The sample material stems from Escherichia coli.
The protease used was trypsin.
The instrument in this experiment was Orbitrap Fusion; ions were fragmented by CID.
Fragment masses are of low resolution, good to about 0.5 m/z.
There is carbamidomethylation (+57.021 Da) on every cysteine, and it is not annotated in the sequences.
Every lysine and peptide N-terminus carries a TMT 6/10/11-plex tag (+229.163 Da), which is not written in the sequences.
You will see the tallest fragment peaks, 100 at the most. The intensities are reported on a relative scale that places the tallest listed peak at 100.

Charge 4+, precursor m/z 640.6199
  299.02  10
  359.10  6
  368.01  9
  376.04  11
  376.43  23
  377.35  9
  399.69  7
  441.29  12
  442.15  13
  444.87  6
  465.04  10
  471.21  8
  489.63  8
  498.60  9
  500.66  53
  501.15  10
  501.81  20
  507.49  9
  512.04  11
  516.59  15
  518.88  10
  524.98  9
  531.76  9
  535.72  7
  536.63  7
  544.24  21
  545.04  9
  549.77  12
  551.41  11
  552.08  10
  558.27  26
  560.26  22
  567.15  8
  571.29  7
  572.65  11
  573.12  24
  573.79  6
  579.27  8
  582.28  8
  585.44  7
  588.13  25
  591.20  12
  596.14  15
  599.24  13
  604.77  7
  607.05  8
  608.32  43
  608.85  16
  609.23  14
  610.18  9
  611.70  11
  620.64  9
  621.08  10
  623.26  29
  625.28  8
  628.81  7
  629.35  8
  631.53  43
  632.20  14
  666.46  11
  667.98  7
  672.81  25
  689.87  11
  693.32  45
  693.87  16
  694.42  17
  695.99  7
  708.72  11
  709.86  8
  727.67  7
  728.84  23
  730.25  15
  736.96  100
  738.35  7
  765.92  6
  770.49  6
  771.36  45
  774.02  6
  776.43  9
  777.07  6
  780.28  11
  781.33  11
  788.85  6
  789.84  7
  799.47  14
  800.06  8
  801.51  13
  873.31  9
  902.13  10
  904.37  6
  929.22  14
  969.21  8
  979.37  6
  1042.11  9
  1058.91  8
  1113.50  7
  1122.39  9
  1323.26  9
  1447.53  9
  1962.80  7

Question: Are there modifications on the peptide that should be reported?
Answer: None to report.

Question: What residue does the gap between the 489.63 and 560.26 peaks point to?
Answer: Measured gap 70.63 versus residue mass 71.04: a match to alanine (A).

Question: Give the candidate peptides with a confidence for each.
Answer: LMEEEGILAGISSGAAVAAALK
Estimated confidence: confident, 99%

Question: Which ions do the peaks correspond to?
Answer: 376.43 (y1); 489.63 (y2); 500.66 (y9^2); 560.26 (y3); 585.44 (b3-H2O); 588.13 (y11^2); 608.32 (b9^2); 631.53 (y4); 672.81 (y13^2); 693.32 (b11^2); 708.72 (y14^2); 736.96 (b12^2); 771.36 (b13-H2O^2); 800.06 (b14-H2O^2); 801.51 (y6); 979.37 (y19^2)

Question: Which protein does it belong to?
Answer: Cysteine synthase A (cysK, P0ABK6), residues 262 to 283.

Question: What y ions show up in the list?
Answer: y1, y2, y3, y4, y6, y9, y11, y13, y14 and y19.

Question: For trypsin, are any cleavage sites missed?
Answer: No, none.

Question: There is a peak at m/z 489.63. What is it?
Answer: m/z 489.63 is assigned as y2, that is, the last 2 residues (LK), charge 1+.